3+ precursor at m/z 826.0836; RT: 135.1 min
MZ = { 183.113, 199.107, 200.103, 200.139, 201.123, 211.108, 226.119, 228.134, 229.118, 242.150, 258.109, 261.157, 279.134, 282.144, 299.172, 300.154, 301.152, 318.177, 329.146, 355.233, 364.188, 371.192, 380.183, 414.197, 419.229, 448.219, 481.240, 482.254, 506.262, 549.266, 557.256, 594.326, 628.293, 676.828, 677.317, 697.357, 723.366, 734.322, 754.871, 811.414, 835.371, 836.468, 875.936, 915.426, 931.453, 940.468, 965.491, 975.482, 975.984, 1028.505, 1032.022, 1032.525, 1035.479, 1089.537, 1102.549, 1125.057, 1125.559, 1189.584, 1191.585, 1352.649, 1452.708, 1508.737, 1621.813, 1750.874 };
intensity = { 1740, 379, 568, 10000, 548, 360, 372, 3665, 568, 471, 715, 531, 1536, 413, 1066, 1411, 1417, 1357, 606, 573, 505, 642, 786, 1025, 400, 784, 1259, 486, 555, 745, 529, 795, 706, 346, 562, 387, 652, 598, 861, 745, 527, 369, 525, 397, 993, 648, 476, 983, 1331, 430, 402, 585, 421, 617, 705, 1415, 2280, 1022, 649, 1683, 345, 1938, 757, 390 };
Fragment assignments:
- 261.157: y2 +NK
- 318.177: y3 +G
- 481.240: y4 +Y
- 594.326: y5 +L
- 723.366: y6 +E
- 965.491: y8 +EL
- 1102.549: y9 +H
- 1189.584: y10 +S
- 1352.649: y11 +Y
- 676.828: y11^2
- 1508.737: y13 +GV
- 754.871: y13^2
- 1621.813: y14 +I
- 811.414: y14^2
- 1750.874: y15 +E
- 875.936: y15^2
- 975.482: y17^2 +AQ
- 1032.022: y18^2 +L
- 1089.537: y19^2 +D
- 1125.057: y20^2 +A
- 228.134: b2 +NI
- 299.172: b3 +A
- 414.197: b4 +D
- 301.152: y3-NH3
- 931.453: y16-NH3^2
- 211.108: b2-NH3
- 282.144: b3-NH3
- 200.139: a2
- 200.103: internal AQ
- 201.123: internal DL-CO
- 229.118: internal DL
- 258.109: internal QE
- 300.154: internal IAD
- 329.146: internal AQE
- 371.192: internal QEI
- 448.219: internal LYGN
- 975.984: y17^2 isotope
- 1032.525: y18^2 isotope
- 1125.559: y20^2 isotope
First choice: NIADLAQEIGVYSHELELYGNK (99%)
Mods: none; Calculated monoisotopic mass: 2475.2282 Da; Share of listed intensity explained: 75%; Bonds covered: 16 of 21; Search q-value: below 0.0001; Species: Nematostella vectensis; Order taken from the database: N1-I2, A6-Q7, G10-V11, E15-L16, N21-K22

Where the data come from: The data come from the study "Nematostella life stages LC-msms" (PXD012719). The sample analysed here came from Nematostella vectensis. enzyme=trypsin. Fragmentation: HCD; instrument: Q Exactive.